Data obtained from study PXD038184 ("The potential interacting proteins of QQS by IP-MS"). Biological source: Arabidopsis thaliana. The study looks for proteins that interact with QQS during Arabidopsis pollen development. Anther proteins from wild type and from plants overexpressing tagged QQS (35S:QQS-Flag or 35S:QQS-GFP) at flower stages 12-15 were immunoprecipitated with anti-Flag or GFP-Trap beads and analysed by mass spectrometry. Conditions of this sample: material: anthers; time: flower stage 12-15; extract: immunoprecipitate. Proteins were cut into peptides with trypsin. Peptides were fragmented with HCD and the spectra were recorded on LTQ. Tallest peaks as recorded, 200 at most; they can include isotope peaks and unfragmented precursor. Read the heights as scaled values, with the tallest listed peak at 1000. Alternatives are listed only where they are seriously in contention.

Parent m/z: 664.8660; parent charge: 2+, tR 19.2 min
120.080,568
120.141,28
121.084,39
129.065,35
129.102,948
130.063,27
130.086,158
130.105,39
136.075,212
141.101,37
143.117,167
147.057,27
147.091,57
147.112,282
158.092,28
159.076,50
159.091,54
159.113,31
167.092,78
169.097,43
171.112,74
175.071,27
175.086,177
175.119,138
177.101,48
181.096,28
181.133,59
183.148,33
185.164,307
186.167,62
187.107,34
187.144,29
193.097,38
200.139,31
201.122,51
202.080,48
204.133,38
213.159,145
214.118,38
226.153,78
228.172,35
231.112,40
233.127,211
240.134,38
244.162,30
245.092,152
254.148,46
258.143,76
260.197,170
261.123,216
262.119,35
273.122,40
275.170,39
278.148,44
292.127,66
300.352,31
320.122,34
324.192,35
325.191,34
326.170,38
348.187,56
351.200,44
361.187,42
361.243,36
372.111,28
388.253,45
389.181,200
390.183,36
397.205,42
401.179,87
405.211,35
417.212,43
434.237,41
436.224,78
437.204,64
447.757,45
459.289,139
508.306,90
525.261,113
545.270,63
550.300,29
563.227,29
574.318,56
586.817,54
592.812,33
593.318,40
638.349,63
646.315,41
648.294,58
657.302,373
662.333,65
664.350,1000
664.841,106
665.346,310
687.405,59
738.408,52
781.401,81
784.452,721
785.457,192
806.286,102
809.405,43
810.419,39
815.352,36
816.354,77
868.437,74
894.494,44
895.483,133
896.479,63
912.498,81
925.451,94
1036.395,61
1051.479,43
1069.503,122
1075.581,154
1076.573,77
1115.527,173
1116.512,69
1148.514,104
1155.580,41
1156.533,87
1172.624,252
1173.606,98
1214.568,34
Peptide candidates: {"[Carbamidomethyl]-VPYQPIDAQLK": 0.90}
PTMs: carbamidomethylation on the N-terminus
Theoretical neutral mass: 1327.7136 Da
Explained intensity: 36%
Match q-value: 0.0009
Observed mass: 1327.717 Da
Order taken from the database: none
Assigned peaks: 129.102 a1, 784.452 y7, 147.112 y1, 1172.624 y10, 136.075 immonium Y, 389.181 internal PYQ, 785.457 y7 isotope, 260.197 y2, 130.086 y1-NH3, 1075.581 y9, 459.289 y4, 895.483 y8-NH3, 525.261 internal PIDAQ, 226.153 a2, 896.479 y8-NH3 isotope, 638.349 internal PIDAQL, 545.270 b4, 687.405 y6, 574.318 y5, 586.817 y10^2+, 254.148 b2, 388.253 y3, 447.757 y8-H2O^2+, 894.494 y8-H2O, 417.212 b3, 397.205 internal PIDA, 130.105 a1 isotope, 326.170 internal PID, 390.183 internal PYQ isotope